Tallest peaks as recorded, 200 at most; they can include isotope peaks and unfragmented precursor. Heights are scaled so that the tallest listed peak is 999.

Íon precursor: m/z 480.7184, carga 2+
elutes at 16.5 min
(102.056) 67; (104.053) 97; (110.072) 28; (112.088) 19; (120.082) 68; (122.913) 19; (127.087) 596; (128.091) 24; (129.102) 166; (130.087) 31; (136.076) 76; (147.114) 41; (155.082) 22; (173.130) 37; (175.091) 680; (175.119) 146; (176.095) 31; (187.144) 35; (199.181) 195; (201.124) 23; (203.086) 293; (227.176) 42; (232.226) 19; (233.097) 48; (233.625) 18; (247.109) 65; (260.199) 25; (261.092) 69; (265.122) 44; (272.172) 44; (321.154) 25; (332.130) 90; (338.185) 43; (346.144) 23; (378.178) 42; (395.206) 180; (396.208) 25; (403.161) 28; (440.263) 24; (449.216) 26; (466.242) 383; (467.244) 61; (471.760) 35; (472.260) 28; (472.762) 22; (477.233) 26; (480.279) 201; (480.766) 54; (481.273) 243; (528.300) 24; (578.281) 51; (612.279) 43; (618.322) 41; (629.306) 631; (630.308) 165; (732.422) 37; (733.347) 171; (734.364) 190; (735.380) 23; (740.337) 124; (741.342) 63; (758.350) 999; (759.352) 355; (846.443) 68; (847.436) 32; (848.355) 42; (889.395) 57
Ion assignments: 758.350 -> y_6 | 175.091 -> a_2 | 629.306 -> y_5 | 466.242 -> y_4 | 759.352 -> y_6 M+1 | 203.086 -> b_2 | 395.206 -> y_3 | 630.308 -> y_5 M+1 | 175.119 -> y_1 | 740.337 -> y_6-H2O | 104.053 -> imm M | 332.130 -> b_3 | 136.076 -> imm Y | 261.092 -> internal-ME | 102.056 -> imm E | 741.342 -> y_6-H2O M+1 | 467.244 -> y_4 M+1 | 889.395 -> y_7 | 233.097 -> internal-ME-CO | 338.185 -> y_2 | 612.279 -> y_5-NH3 | 378.178 -> y_3-NH3 | 176.095 -> a_2 M+1 | 449.216 -> y_4-NH3 | 396.208 -> y_3 M+1 | 321.154 -> y_2-NH3 | 112.088 -> imm R-NH3 | 233.625 -> y_4²⁺
Match: AMEYAGYR, probability 99%
Calculated mass: 959.4171 Da
Error: +5.4 ppm
Share of listed intensity explained: 63%
Bond coverage: 7 of 7
Order not fixed by the main ion series: none

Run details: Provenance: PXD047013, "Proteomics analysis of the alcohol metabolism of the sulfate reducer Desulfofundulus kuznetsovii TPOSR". Biological source: Desulfofundulus sp. TPOSR. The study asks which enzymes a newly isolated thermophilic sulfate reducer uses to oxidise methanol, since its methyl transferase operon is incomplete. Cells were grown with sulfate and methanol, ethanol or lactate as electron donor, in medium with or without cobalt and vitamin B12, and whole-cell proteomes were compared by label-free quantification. The sample: strain: TPOSR (DSM 110707); genome: GCF_011393055.1; material: cells; treatment: lactate (20 mM) as electron donor; time: mid-exponential phase. For digestion, trypsin was used. The fragmentation method was HCD, and the measurements were made on Orbitrap Exploris 480.